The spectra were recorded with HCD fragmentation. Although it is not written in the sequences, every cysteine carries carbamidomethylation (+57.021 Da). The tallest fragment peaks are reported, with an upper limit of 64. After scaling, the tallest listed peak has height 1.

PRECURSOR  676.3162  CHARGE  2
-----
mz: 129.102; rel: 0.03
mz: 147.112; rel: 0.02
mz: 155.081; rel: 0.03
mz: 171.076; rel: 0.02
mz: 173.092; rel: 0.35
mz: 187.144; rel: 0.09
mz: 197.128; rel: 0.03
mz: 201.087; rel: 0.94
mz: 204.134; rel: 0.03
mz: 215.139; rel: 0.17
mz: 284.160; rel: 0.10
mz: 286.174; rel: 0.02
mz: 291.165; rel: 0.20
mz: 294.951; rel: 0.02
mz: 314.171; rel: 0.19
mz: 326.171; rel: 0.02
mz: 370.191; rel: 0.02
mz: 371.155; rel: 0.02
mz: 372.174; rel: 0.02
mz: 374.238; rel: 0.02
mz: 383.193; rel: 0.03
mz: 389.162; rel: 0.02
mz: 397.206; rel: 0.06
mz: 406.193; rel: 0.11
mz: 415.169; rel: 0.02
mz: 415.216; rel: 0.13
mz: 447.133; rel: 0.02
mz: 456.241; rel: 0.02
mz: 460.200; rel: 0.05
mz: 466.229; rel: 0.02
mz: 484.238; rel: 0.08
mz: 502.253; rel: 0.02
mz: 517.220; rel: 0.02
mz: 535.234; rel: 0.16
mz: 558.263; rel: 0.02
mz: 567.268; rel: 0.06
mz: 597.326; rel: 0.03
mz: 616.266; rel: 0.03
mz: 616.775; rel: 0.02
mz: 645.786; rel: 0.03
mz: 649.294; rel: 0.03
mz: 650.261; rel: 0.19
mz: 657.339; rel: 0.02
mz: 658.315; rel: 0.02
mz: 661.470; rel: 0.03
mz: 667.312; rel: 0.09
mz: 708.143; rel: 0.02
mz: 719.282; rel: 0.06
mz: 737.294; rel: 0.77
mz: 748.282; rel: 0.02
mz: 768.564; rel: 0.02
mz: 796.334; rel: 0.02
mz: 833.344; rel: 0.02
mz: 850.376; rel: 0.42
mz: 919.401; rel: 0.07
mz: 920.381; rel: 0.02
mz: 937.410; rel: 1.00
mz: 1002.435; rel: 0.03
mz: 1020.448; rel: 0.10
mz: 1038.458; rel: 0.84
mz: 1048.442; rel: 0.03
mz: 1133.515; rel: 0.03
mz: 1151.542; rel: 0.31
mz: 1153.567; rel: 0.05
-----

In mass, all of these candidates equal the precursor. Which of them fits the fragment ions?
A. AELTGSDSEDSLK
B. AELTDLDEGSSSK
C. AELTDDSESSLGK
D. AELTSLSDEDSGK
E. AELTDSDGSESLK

AELTSLSDEDSGK (D).

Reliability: 0.99
Fragment ions:
m/z 147.112: y_1 +K
m/z 204.134: y_2 +G
m/z 291.165: y_3 +S
m/z 406.193: y_4 +D
m/z 535.234: y_5 +E
m/z 650.261: y_6 +D
m/z 737.294: y_7 +S
m/z 850.376: y_8 +L
m/z 937.410: y_9 +S
m/z 1038.458: y_10 +T
m/z 1151.542: y_11 +L
m/z 201.087: b_2 +AE
m/z 314.171: b_3 +L
m/z 415.216: b_4 +T
m/z 502.253: b_5 +S
m/z 129.102: y_1-H2O
m/z 389.162: y_4-NH3
m/z 517.220: y_5-H2O
m/z 719.282: y_7-H2O
m/z 833.344: y_8-NH3
m/z 919.401: y_9-H2O
m/z 920.381: y_9-NH3
m/z 460.200: y_9-H2O²⁺
m/z 1020.448: y_10-H2O
m/z 567.268: y_11-H2O²⁺
m/z 397.206: b_4-H2O
m/z 484.238: b_5-H2O
m/z 597.326: b_6-H2O
m/z 173.092: a_2
m/z 286.174: a_3
m/z 667.312: prec-H2O²⁺
m/z 187.144: internal LT-CO
m/z 197.128: internal LT-H2O
m/z 215.139: internal LT
m/z 447.133: internal SDED